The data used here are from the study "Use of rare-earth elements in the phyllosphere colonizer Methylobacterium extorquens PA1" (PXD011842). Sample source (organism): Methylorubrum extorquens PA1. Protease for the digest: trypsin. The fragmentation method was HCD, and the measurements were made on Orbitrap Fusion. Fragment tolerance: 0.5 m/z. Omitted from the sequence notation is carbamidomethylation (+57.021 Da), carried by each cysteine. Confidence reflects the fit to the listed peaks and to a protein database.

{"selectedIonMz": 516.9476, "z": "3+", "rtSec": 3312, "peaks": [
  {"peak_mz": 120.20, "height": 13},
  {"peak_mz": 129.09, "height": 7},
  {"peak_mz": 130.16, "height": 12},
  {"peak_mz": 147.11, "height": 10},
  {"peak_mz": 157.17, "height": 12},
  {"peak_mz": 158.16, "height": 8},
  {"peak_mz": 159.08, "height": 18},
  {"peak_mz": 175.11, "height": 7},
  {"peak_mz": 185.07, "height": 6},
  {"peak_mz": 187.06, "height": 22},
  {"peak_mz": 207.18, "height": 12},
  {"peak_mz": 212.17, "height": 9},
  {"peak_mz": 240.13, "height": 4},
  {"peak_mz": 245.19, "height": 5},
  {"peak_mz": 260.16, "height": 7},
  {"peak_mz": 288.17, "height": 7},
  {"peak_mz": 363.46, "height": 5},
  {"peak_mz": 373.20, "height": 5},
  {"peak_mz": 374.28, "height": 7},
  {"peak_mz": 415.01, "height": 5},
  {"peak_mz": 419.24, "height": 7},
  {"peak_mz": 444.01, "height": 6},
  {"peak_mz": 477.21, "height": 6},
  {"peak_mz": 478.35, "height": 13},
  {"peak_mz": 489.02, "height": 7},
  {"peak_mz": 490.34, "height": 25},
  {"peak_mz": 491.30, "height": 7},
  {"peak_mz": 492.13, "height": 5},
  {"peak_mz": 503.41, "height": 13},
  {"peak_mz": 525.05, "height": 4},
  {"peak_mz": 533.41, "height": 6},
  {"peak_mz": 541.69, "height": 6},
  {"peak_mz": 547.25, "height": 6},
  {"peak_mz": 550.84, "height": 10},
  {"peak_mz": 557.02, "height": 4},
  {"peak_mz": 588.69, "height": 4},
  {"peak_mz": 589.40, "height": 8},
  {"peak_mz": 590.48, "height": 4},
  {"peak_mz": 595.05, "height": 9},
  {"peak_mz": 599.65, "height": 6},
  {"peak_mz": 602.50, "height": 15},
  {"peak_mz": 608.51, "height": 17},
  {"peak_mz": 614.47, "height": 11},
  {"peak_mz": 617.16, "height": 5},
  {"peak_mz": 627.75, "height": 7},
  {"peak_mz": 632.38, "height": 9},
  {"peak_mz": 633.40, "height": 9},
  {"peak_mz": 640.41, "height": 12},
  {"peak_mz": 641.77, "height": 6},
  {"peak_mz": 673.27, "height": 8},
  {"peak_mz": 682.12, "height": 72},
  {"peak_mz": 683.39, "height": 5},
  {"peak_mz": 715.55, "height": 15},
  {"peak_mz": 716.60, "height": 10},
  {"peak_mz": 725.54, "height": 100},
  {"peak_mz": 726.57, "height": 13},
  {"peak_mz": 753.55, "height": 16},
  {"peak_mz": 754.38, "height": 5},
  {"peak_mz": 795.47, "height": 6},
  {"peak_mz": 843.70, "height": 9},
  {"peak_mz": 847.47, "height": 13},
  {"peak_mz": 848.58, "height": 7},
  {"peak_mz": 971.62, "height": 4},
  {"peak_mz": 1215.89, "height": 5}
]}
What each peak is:
  120.20 immonium F
  130.16 y1-17
  147.11 y1
  159.08 a2
  187.06 b2
  260.16 y2
  374.28 y3
  503.41 y4
  550.84 y9(2+)
  588.69 b10(2+)
  602.50 y5
  608.51 y10(2+)
  682.12 y11(2+)
  715.55 y6
  725.54 y12(2+)
  843.70 y7
  971.62 y8
  1215.89 y10
Rank 1: VSFDEQKLVENIK
How sure: 99%
Precursor error: +0.9 ppm
Explained intensity: 49%
Backbone bonds with an ion: 12 of 12
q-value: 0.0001
Protein: Large ribosomal subunit protein uL1 (rplA, A9W8M1)
Protein positions: 178-190
Protein's organism: Methylorubrum extorquens
Measured neutral mass: 1547.821 Da